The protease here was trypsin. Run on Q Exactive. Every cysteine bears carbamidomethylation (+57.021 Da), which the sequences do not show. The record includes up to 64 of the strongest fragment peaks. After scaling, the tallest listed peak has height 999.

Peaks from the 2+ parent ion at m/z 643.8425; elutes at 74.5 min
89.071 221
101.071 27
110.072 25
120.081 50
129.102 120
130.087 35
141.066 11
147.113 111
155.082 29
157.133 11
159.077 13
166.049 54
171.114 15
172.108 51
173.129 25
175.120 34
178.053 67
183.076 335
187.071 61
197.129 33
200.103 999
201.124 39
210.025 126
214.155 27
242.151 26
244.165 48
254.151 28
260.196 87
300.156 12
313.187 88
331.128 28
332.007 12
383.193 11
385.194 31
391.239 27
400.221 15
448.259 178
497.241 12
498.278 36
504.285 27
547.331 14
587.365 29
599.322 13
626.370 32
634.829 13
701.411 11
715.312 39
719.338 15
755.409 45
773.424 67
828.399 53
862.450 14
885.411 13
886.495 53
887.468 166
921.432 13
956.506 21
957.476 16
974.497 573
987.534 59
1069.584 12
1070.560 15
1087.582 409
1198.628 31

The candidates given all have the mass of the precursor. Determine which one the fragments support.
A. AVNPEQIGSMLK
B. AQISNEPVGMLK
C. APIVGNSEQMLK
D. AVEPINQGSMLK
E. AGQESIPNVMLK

B, AQISNEPVGMLK.

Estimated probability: 0.99
Fragment annotation: Q immonium at 101.071, y(1)-H2O at 129.102, y(1)-NH3 at 130.087, y(1) at 147.113, a(2) at 172.108, internal-IS-CO at 173.129, b(2)-NH3 at 183.076, internal-PV at 197.129, b(2) at 200.103, internal-IS at 201.124, internal-QI-CO at 214.155, internal-QI at 242.151, internal-PVG at 254.151, y(2) at 260.196, b(3) at 313.187, internal-SNE at 331.128, b(4)-NH3 at 383.193, internal-PVGM at 385.194, y(3) at 391.239, b(4) at 400.221, y(4) at 448.259, b(5)-NH3 at 497.241, internal-PVGML at 498.278, y(5) at 547.331, y(11)-H2O++ at 599.322, y(7)-H2O at 755.409, y(7) at 773.424, y(8) at 887.468, y(9)-NH3 at 957.476, y(9) at 974.497, y(10)-H2O at 1069.584, y(10)-NH3 at 1070.560, y(10) at 1087.582, y(11)-NH3 at 1198.628